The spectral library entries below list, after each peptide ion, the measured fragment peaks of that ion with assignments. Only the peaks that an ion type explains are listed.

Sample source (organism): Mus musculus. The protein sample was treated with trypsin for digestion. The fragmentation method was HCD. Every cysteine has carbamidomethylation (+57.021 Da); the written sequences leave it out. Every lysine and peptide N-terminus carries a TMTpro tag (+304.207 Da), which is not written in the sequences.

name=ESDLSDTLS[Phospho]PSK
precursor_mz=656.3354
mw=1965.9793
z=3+
m/z,RelativeIntensity,ion
157.098,35,internal PS-CO
167.082,114,internal PS-H2O
185.092,49,internal PS
189.087,27,internal DT-CO
203.067,32,internal SD
217.083,32,internal DT
305.215,88,tag ion
318.207,205,y3^2
352.718,376,y4-H3PO4^2
409.260,125,y5-H3PO4^2
434.258,162,b1
451.321,379,y1
520.343,83,y2-H2O
521.290,67,b2
538.353,701,y2
618.307,28,b3-H2O
623.676,46,precursor-H3PO4^3
635.406,468,y3
636.318,1000,b3
704.428,210,y4-H3PO4
721.407,46,a4
749.402,405,b4
808.439,30,a5
817.512,135,y5-H3PO4
818.424,73,b5-H2O
836.434,200,b5
918.561,31,y6-H3PO4
933.451,42,b6-H2O
951.461,611,b6
1024.514,35,a7
1034.498,164,b7-H2O
1052.509,190,b7
1234.615,98,b9-H3PO4
Est. probability: 99%

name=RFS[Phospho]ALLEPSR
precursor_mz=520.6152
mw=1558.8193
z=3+
m/z,RelativeIntensity,ion
112.087,19,imm R-NH3
120.081,26,imm F
158.093,29,y1-NH3
175.119,129,y1
185.092,18,internal PS
231.162,96,b1^2
245.125,28,y2-NH3
304.696,18,b2^2
339.207,196,b3-H3PO4^2
341.194,27,y3-H2O
342.178,112,y3-NH3
359.205,323,y3
374.726,83,b4-H3PO4^2
431.268,45,b5-H3PO4^2
470.237,26,y4-H2O
480.257,34,b5^2
487.810,57,b6-H3PO4^2
487.956,1000,precursor-H3PO4^3
488.247,97,y4
536.799,21,b6^2
552.332,175,b7-H3PO4^2
601.331,178,y5
644.371,28,b9-H3PO4^2
714.416,88,y6
785.453,105,y7
854.475,77,y8-H3PO4
1001.543,74,y9-H3PO4
Est. probability: 99%